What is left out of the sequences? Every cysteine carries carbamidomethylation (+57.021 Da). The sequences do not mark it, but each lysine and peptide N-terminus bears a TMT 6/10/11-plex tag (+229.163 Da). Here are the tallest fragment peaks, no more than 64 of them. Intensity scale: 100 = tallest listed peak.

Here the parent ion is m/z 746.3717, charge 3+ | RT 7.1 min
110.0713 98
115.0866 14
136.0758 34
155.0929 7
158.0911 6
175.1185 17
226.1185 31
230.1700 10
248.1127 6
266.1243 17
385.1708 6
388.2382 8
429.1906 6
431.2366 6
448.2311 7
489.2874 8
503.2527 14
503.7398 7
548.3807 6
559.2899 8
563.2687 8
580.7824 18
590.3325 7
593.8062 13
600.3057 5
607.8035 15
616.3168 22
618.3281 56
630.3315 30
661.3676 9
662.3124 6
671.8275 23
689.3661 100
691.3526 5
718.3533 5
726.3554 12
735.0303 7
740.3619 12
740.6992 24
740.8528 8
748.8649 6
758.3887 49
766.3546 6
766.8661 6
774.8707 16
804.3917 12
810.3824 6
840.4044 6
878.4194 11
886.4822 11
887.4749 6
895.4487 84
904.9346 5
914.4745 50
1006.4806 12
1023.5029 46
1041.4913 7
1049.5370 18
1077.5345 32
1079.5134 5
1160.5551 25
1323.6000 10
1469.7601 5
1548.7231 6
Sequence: GTTEAPQYHQHQAQQQR (99%)
Mods: only the fixed ones
Elemental formula: C91[13C]4H146N31[15N]O31
Monoisotopic mass: 2236.0936 Da
Mass error: -0.2 ppm
Matched intensity: 84%
Bonds covered: 14 of 16
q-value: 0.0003
Organism: Gallus gallus
Measured neutral mass: 2236.093 Da
Ion assignments: 175.1185 y1; 431.2366 y3; 559.2899 y4; 630.3315 y5; 758.3887 y6; 895.4487 y7; 448.2311 y7^2; 1023.5029 y8; 1160.5551 y9; 580.7824 y9^2; 662.3124 y10^2; 726.3554 y11^2; 1548.7231 y12; 774.8707 y12^2; 810.3824 y13^2; 388.2382 b2; 489.2874 b3; 618.3281 b4; 689.3661 b5; 914.4745 b7; 1077.5345 b8; 607.8035 b9^2; 671.8275 b10^2; 740.3619 b11^2; 804.3917 b12^2; 158.0911 y1-NH3; 878.4194 y7-NH3; 1006.4806 y8-NH3; 503.7398 y8-NH3^2; 766.3546 y12-NH3^2; 590.3325 a4; 661.3676 a5; 886.4822 a7; 1049.5370 a8; 740.6992 parent-NH3^3; 226.1185 internal-PQ; 266.1243 internal-HQ; 110.0713 imm. H; 136.0758 imm. Y; 230.1700 cleaved tag

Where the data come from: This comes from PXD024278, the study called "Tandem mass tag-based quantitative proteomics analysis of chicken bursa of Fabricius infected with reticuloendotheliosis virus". Taxonomy: Gallus gallus. Sample conditions: strain: specific-pathogen-free chicken; material: bursa of Fabricius; fraction: 8. Digestion protease: trypsin. Instrument: Q Exactive Plus, HCD.